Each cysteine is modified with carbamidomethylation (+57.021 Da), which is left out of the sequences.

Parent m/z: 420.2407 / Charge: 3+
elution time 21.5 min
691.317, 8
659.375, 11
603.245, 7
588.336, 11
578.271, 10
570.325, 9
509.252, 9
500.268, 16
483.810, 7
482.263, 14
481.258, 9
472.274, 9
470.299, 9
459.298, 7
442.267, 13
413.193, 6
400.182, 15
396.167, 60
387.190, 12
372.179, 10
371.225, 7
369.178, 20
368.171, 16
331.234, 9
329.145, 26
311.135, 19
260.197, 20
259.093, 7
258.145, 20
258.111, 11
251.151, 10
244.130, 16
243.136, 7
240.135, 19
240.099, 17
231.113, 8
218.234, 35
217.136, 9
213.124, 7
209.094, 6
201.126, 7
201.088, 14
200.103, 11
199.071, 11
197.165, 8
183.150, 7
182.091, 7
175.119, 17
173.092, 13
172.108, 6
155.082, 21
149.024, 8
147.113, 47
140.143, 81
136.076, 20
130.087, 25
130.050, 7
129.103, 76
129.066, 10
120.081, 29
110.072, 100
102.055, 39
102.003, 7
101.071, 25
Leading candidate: KEELVAEQAIK via the M+1 peak, probability 90% or EKITEMPGIIK, probability 5%
Different peptides fit this precursor.
Formula: C55H96N14O19 | Theoretical neutral mass: 1256.6976 Da
What each peak is (top candidate): 147.113: y1; 260.197: y2; 331.234: y3; 459.298: y4; 588.336: y5; 659.375: y6; 258.145: b2; 387.190: b3; 500.268: b4; 129.103: y1-H2O; 130.087: y1-NH3; 442.267: y4-NH3; 570.325: y5-H2O; 240.135: b2-H2O; 369.178: b3-H2O; 482.263: b4-H2O; 472.274: a4; 311.135: int AEQ-H2O; 329.145: int AEQ; 372.179: int EEL; 400.182: int AEQA; 101.071: imm Q; 102.055: imm E

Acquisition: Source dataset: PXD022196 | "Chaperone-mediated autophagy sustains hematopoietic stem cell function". The analysed material came from Mus musculus. Sample conditions: material: LSK cells (Lin- Sca-1+ c-Kit+ hematopoietic stem and progenitor cells); method: GeLC-MS/MS, Q Exactive HF, positive ion mode; fraction: gel band 04. Digestion: trypsin.